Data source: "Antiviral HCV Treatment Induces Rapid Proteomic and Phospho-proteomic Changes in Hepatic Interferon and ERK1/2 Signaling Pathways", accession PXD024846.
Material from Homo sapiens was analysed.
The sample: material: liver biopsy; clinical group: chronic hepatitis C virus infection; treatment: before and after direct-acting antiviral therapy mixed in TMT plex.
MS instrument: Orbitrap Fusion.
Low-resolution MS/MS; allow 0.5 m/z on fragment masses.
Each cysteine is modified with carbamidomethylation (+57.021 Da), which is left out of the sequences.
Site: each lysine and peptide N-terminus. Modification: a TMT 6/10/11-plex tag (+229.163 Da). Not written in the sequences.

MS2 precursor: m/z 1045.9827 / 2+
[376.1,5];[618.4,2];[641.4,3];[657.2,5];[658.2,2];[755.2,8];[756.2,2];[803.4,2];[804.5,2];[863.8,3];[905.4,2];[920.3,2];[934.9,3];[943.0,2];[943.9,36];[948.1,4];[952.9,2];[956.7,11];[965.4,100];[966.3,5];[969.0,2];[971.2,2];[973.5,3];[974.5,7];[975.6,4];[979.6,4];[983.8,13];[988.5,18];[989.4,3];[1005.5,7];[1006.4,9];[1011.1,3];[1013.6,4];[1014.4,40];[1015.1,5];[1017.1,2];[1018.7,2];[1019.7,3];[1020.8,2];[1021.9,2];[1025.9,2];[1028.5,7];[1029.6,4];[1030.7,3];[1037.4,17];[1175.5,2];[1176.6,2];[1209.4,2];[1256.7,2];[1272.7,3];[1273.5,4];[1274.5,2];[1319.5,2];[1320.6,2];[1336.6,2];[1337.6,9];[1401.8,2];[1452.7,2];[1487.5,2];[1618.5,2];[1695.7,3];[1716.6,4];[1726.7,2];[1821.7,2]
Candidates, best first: no peptide assigned
Measured neutral mass: 2089.951 Da